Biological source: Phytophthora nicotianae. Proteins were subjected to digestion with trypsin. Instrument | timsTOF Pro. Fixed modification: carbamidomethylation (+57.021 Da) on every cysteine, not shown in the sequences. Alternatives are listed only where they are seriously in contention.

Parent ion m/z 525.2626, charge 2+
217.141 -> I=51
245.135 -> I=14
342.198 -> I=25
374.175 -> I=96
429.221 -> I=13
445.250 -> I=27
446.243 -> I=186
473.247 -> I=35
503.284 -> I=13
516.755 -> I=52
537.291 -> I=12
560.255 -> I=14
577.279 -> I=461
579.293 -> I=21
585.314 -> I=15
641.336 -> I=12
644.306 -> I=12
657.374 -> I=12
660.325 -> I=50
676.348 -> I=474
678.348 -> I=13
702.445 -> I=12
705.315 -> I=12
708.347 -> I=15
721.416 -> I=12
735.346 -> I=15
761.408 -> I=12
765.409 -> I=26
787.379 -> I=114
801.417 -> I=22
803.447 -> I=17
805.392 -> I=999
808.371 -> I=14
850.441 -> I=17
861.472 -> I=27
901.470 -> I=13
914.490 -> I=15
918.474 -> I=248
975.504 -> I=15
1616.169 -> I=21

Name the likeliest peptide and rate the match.
MLEVMGVDR
Certainty: 99%
Competing matches: none close

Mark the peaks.
a2 = 217.141; b2 = 245.135; b3 = 374.175; a4 = 445.250; y4 = 446.243; b4 = 473.247; p-NH3 2+ = 516.755; y5-NH3 = 560.255; y5 = 577.279; y6 = 676.348; y7-H2O = 787.379; y7 = 805.392; y8 = 918.474

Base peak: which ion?
That's y7 at m/z 805.392, in other words the last 7 residues (EVMGVDR), charge 1+.

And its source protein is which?
ribose-phosphate diphosphokinase (L914_06408, W2H2Q6), residues 250 to 258; it is shared, with other genes numbering 1.

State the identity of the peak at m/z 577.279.
Peak m/z 577.279 -> y5: the last 5 residues (MGVDR), charge 1+.